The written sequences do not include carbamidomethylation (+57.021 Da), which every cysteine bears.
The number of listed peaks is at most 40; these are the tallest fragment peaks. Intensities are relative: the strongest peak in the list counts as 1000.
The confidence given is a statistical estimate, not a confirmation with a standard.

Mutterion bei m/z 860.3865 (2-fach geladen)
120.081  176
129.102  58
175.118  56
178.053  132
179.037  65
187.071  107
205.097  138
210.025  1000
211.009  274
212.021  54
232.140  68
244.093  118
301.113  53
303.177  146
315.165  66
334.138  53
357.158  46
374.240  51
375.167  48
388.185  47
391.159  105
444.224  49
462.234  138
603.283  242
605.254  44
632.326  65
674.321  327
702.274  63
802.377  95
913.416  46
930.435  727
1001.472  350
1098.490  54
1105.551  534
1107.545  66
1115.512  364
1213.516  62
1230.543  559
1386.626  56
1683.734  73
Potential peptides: {"FGQ(+0.98)GVDNAAGQAGNEAGR": "very strong, 99%"}
PTMs: deamidation on Q3 | Monoisotopic mass: 1718.7608 Da | Error: -1.4 ppm | Backbone bonds with an ion: 13 of 17 | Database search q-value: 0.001 | Source protein: Suprabasin (SBSN, Q6UWP8) | Organism: Homo sapiens | Order not fixed by the main ion series: F1-G2, A9-G10, G13-E15
Fragment matches: y1 = 175.118; y2 = 232.140; y3 = 303.177; y6 = 603.283; y7 = 674.321; y8 = 802.377; y10 = 930.435; y11 = 1001.472; y12 = 1115.512; y13 = 1230.543; y15 = 1386.626; b2 = 205.097; b3 = 334.138; b4 = 391.159; b6 = 605.254; y10-NH3 = 913.416; y12-NH3 = 1098.490; y13-NH3 = 1213.516; b7-NH3 = 702.274; internal-GQ(+0.98) = 187.071; internal-NE = 244.093; internal-DNA = 301.113; imm(F) = 120.081

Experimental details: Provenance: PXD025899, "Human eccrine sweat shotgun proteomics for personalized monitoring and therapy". Taxon: Homo sapiens. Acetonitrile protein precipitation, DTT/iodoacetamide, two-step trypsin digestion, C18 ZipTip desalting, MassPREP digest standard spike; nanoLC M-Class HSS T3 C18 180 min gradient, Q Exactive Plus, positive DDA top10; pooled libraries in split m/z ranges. Recorded for this sample: material: eccrine sweat; clinical group: healthy. Cleavage enzyme: trypsin. Acquisition instrument: Q Exactive Plus. Fragment peaks have been charge-reduced to 1+ wherever their charge could be determined.